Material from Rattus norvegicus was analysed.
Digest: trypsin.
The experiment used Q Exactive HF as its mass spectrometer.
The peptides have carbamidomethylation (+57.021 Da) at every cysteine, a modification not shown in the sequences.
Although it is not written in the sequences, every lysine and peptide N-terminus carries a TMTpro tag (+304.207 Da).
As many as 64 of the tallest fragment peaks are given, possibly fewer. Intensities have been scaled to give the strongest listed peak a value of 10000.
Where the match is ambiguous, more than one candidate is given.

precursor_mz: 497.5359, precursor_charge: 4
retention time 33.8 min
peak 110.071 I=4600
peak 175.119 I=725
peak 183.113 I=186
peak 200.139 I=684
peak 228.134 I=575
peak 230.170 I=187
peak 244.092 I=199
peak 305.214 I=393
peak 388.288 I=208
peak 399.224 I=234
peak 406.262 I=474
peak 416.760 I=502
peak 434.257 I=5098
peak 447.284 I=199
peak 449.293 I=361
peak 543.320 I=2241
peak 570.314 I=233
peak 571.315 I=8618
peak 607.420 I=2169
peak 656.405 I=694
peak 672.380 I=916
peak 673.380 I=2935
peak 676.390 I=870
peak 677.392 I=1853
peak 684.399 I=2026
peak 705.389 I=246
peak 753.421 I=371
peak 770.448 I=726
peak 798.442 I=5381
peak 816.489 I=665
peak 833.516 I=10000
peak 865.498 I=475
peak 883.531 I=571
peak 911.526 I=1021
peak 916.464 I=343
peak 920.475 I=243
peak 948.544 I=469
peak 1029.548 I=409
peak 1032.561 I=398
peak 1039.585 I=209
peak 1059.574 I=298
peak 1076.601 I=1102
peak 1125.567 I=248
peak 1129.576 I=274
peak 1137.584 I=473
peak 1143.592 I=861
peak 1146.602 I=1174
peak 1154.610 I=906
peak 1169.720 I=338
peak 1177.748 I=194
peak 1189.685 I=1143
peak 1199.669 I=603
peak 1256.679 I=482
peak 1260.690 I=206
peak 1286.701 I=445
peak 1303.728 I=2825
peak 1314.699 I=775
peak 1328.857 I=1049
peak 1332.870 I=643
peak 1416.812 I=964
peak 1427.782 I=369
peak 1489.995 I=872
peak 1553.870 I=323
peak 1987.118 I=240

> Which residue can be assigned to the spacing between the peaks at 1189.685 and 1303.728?
The step is 114.043; asparagine (N) has residue mass 114.043 and matches it.

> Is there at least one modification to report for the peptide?
No reportable modification.

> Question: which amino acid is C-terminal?
R, arginine.

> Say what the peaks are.
110.071,imm H
175.119,y1
200.139,int. LN-CO
228.134,int. LN
244.092,int. QD
305.214,tag ion
406.262,a1
434.257,b1
543.320,a2
571.315,b2
607.420,y2
656.405,a3
684.399,b3
770.448,a4
798.442,b4
816.489,y4-NH3
833.516,y4
883.531,a5
911.526,b5
948.544,y5
1039.585,b6
1059.574,y6-NH3
1076.601,y6
1137.584,b7-NH3
1154.610,b7
1189.685,y7
1286.701,y8-NH3
1303.728,y8
1416.812,y9
1553.870,y10
1987.118,prec

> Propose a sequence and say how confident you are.
EHLNIQDPEKR (0.99)